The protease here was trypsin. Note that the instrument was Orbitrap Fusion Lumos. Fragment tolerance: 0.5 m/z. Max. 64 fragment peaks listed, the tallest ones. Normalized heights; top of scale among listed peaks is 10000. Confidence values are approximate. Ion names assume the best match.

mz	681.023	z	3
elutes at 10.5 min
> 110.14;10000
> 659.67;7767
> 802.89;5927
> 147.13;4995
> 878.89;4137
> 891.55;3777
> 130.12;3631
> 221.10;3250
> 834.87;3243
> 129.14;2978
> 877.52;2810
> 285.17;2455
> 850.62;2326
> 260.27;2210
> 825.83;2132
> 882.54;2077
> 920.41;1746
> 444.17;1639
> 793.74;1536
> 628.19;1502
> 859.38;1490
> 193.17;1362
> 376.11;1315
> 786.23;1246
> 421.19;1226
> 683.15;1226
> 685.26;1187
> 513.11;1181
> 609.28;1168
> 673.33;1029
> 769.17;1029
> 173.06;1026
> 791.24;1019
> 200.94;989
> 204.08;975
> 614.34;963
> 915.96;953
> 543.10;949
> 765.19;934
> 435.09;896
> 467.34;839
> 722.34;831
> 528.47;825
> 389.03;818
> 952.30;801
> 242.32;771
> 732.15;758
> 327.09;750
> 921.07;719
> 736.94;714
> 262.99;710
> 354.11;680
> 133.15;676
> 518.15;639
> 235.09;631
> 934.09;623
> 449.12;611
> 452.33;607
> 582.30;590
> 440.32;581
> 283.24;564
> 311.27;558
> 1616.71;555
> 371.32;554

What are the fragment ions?
147.13 = y1 +K, 260.27 = y2 +I, 614.34 = y6, 421.19 = y8^2 +RA, 528.47 = y10^2 +VD, 628.19 = y12^2 +TV, 765.19 = y14^2 +C(+57.02)L, 878.89 = y16^2 +DL, 952.30 = y17^2 +M(+15.99), 285.17 = b2 +HM(+15.99), 200.94 = b3^2 +D, 513.11 = b4 +L, 673.33 = b5 +C(+57.02), 786.23 = b6 +L, 444.17 = b7^2 +T, 543.10 = b9^2 +VV, 791.24 = b14^2, 834.87 = b15^2 +S, 891.55 = b16^2 +L, 129.14 = y1-18, 130.12 = y1-17, 242.32 = y2-18, 825.83 = b15-18^2, 882.54 = b16-18^2, 859.38 = a7, 685.26 = y13^2 or y7, 110.14 = H immonium

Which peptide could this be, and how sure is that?
HM(+15.99)DLC(+57.02)LTVVDRAPGSLIK
Conf.: 99%
Close rivals: none

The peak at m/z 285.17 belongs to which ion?
Assignment for m/z 285.17: b2, i.e. the first 2 residues (HM), charge 1+.